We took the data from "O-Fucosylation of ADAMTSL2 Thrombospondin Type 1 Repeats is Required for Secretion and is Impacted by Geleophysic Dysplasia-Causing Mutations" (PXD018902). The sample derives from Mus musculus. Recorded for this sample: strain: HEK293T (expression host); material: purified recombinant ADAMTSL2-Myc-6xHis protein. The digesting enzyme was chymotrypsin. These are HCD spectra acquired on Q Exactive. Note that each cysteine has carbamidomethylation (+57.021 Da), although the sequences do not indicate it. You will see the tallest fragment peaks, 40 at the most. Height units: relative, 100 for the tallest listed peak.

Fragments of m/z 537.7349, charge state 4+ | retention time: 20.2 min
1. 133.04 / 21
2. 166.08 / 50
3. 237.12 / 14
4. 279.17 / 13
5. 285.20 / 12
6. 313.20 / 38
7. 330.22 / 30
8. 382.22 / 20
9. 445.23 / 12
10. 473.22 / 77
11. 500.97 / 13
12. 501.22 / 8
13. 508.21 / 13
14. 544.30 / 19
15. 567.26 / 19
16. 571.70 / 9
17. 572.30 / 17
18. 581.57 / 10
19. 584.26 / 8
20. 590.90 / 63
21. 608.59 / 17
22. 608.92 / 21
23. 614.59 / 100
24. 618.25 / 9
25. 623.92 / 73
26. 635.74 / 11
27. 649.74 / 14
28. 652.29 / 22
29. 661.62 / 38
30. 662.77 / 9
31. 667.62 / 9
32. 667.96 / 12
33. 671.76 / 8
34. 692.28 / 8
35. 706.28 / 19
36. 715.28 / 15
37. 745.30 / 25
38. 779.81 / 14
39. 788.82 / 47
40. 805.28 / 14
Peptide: RGVCVSGKCEPIGCDGVLF and a calcium ion in place of two protons (+37.947 Da), position not fixed by the fragments - 0.90
Source protein: ADAMTS-like protein 2 (Adamtsl2, Q7TSK7); Organism: Mus musculus
Ion assignments: 133.04 = Imm-C(cam); 166.08 = y1; 237.12 = b4 2+; 279.17 = y2; 285.20 = a3; 313.20 = b3; 445.23 = a4; 473.22 = b4; 567.26 = b10 2+; 590.90 = b16 3+; 623.92 = b17 3+; 661.62 = b18 3+; 745.30 = y13 2+; 779.81 = y14-H2O 2+; 788.82 = y14 2+; 805.28 = y7